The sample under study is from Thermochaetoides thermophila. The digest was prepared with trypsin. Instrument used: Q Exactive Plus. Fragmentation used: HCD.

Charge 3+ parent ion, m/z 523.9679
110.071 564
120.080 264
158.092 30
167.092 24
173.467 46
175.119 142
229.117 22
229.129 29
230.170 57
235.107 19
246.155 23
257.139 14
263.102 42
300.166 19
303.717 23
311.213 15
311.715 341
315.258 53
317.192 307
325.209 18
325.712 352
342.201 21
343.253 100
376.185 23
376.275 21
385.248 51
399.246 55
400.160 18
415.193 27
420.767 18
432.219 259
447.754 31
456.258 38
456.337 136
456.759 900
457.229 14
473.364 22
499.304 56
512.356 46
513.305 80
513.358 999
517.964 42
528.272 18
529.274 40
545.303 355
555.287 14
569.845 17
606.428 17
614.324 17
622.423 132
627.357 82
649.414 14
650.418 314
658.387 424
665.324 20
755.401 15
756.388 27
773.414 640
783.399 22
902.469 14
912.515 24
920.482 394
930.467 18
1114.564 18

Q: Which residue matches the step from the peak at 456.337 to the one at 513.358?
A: Observed difference: 57.021. Matching residue: glycine (G). Residue mass: 57.021.

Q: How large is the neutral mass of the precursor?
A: Multiplying (m/z − 1.00728) by 3 gives a neutral mass of 1568.882 Da.

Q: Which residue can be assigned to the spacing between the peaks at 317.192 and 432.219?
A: The step is 115.027; aspartate (D) has residue mass 115.027 and matches it.

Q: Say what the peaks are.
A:
513.36: b3
456.76: b6 2+
773.41: y7
110.07: H immonium
658.39: y6
920.48: y8
545.30: y5
325.71: b4 2+
650.42: b4
317.19: y3
120.08: F immonium
432.22: y4
175.12: y1
456.34: b2
622.42: a4
343.25: b1
627.36: b9 2+
513.31: b7 2+
230.17: tag ion
399.25: b5 2+
315.26: a1
517.96: precursor-H2O 3+
263.10: int. FD
529.27: y9 2+
447.75: b6-H2O 2+
158.09: y1-NH3
229.13: y2-NH3
756.39: y7-NH3
415.19: y4-NH3
912.52: b6
376.19: int. FDL
246.16: y2
229.12: int. DL
342.20: int. DLL
235.11: int. FD-CO
300.17: y3-NH3
400.16: int. HFD
528.27: y5-NH3
1114.56: y10
569.85: b8 2+
614.32: y11 2+
755.40: y7-H2O
457.23: int. DLLD
902.47: y8-H2O

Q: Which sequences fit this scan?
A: (+229.16)-ILGHFDLLDAAR [secure]